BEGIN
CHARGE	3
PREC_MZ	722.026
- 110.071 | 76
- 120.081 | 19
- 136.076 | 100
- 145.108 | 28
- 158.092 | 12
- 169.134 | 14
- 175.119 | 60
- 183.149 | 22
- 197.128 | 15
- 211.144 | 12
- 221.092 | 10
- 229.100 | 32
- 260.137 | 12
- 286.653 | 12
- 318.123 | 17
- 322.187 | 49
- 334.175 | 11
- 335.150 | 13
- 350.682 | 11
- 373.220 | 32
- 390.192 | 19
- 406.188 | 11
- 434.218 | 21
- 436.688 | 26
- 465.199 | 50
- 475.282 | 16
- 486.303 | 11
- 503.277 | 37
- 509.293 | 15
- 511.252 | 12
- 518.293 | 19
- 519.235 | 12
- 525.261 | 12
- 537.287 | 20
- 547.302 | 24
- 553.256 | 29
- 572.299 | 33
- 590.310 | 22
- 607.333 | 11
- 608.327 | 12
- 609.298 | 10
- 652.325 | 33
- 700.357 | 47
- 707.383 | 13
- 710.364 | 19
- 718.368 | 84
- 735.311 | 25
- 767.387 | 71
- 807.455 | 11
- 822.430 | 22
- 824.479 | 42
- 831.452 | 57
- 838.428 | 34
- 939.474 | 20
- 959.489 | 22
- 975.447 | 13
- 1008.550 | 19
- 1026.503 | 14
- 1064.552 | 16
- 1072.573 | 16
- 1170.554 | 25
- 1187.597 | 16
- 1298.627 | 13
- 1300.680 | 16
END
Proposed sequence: (itraq4)-MNLSQLYGSSTAGYIVC(cam)R
Assignment confidence: very strong, 99%
Mods: an iTRAQ 4-plex tag on the N-terminus and carbamidomethylation on C17; Elemental formula: C90[13C]3H150N25[15N]O29S2; Matched intensity: 49%; From protein: Nuclear pore complex protein Nup160 (Nup160, Q9Z0W3); Stretches of unproven order: M1-N2, G8-S9
Assigned peaks: 175.12 is y1, 335.15 is y2, 434.22 is y3, 547.30 is y4, 710.36 is y5, 767.39 is y6, 838.43 is y7, 939.47 is y8, 1026.50 is y9, 1170.55 is y11, 390.19 is b2, 503.28 is b3, 590.31 is b4, 718.37 is b5, 831.45 is b6, 158.09 is y1-NH3, 318.12 is y2-NH3, 572.30 is b4-H2O, 700.36 is b5-H2O, 475.28 is a3, 221.09 is internal YG, 334.18 is internal LYG, 136.08 is imm Y, 145.11 is intact tag

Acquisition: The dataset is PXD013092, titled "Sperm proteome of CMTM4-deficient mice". Sample origin: Mus musculus. The digestion used trypsin. Acquisition was done on Q Exactive.